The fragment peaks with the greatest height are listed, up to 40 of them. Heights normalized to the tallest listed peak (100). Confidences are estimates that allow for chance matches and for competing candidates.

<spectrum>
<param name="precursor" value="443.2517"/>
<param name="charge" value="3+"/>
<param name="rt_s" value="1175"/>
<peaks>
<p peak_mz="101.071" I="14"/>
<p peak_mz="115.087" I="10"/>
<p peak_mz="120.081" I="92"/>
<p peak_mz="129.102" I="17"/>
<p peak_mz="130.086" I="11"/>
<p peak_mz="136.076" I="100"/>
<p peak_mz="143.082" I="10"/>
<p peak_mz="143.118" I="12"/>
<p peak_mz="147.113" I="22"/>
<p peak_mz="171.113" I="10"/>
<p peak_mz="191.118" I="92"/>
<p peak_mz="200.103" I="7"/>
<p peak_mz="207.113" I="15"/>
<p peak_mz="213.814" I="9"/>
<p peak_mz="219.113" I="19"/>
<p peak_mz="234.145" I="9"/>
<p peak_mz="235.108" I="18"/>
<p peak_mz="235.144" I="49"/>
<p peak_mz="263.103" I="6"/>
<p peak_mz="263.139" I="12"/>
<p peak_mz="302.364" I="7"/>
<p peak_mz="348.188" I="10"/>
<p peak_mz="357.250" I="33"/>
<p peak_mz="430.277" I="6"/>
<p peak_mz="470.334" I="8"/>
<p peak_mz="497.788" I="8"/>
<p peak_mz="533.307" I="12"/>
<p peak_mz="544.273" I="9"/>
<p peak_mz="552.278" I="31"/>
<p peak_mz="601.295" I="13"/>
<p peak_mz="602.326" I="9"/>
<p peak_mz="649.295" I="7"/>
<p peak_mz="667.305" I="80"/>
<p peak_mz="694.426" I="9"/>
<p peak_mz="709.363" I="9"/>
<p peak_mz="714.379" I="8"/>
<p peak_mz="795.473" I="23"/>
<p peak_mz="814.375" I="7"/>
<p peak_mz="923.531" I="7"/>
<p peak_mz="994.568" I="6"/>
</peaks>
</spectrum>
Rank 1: VYAAQTSHLPLK, probability 99%
Modifications: none
Formula: C61H98N16O17
Error: +2.8 ppm
Matched intensity: 40%
Bond coverage: 8 of 11
Protein: Protein translocase subunit SecY (secY, A0A2S6FBB3)
Organism: Legionella pneumophila
Interpreted peaks: 101.071 is imm Q, 129.102 is y(1)-H2O, 130.086 is y(1)-NH3, 136.076 is imm Y, 147.113 is y(1), 235.144 is a(2), 263.139 is b(2), 357.250 is y(3), 470.334 is y(4), 497.788 is y(9)(2+), 533.307 is y(10)(2+), 694.426 is y(6), 795.473 is y(7), 923.531 is y(8), 994.568 is y(9)

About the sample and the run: Sample from Legionella pneumophila. Digestion: trypsin. Instrument used: Q Exactive. Fragmentation used: HCD.